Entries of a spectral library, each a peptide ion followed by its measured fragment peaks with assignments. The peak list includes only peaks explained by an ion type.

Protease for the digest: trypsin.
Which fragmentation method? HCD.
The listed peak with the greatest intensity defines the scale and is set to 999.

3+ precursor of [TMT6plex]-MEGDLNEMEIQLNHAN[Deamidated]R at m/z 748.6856
110.0705 923 H immonium
175.1178 492 y1
230.1690 581 intact tag
290.1444 162 y2
361.1813 89 y3
490.2501 134 b2
612.2797 136 y5
662.2972 999 b4
725.3632 160 y6
775.3788 445 b5
836.3948 88 y7-NH3
853.4219 149 y7
889.4218 452 b6
966.5055 158 y8
990.4678 109 a7
1018.4641 491 b7
1035.4764 116 b16 2+
1095.5499 129 y9
1149.5035 92 b8
1278.5431 160 b9
P(correct): 0.99

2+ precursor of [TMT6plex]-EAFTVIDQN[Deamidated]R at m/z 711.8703
112.0861 119 R-NH3 immonium
120.0799 110 F immonium
158.0913 209 y1-NH3
175.1177 999 y1
230.1689 548 intact tag
244.0914 74 internal-DQ
272.1338 244 y2-H2O
273.1179 147 y2-NH3
290.1442 386 y2
331.2159 272 a1
359.2108 459 b1
400.1915 119 y3-H2O
401.1755 244 y3-NH3
402.2527 145 a2
418.2019 983 y3
430.2472 373 b2
549.3199 137 a3
577.3145 428 b3
650.3665 114 a4
660.3504 217 b4-H2O
678.3611 789 b4
749.4335 147 a5
759.4182 197 b5-H2O
777.4285 521 b5
846.4244 88 y7
890.5117 123 b6
993.4932 81 y8
1005.5379 358 b7
1064.5295 214 y9
P(correct): 0.95